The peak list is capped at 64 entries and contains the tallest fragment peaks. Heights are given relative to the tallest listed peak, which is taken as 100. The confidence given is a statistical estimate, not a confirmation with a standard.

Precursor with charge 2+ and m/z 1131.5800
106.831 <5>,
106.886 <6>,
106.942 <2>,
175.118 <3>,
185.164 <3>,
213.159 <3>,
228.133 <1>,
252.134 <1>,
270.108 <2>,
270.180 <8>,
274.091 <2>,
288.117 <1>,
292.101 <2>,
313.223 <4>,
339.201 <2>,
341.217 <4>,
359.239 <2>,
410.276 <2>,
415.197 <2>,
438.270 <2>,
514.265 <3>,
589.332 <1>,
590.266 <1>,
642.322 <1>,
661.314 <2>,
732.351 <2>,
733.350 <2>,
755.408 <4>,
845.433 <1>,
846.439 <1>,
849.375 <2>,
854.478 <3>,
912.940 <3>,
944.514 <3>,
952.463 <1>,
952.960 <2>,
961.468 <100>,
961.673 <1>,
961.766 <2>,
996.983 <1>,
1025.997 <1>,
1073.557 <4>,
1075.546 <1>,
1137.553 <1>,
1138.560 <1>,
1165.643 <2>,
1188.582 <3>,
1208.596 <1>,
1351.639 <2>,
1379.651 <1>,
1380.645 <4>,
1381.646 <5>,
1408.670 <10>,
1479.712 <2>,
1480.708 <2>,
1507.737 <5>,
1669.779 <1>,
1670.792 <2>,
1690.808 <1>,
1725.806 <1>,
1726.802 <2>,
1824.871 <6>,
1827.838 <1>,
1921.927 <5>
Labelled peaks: 175.118 y1, 359.239 y3, 589.332 y5, 944.514 y9, 1073.557 y10, 1188.582 y11, 1351.639 y12, 1408.670 y13, 1507.737 y14, 1670.792 y15, 1824.871 y17, 912.940 y17++, 1921.927 y18, 961.468 y18++, 996.983 y19++, 213.159 b2, 270.180 b3, 341.217 b4, 438.270 b5, 755.408 b8, 854.478 b9, 952.463 y18-H2O++, 952.960 y18-NH3++, 185.164 a2, 313.223 a4, 410.276 a5, 228.133 VGA internal, 252.134 PPG internal, 415.197 PPGY internal, 514.265 PPGYV internal
Candidate sequences:
  LVGAPPGYVGYDEGGQLTEAIR, fairly high
Precursor mass error: +5.6 ppm | Intensity explained: 74% | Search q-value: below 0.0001 | Precursor neutral mass: 2261.145 Da | Stretches of unproven order: L1-V2, P6-G7, G14-L17, T18-E19, A20-I21
Likely also present: GTEFTGGMVGDAYQLAANDDVK, charge 2, m/z 1130.02; its peaks: 288.117 b3, 661.314 y6, 732.351 y7, 845.433 y8

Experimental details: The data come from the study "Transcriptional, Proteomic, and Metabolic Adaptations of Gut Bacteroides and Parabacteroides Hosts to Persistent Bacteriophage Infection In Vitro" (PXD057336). Enzymatic digestion was performed using trypsin. Instrument and fragmentation method: Orbitrap Exploris 480, HCD.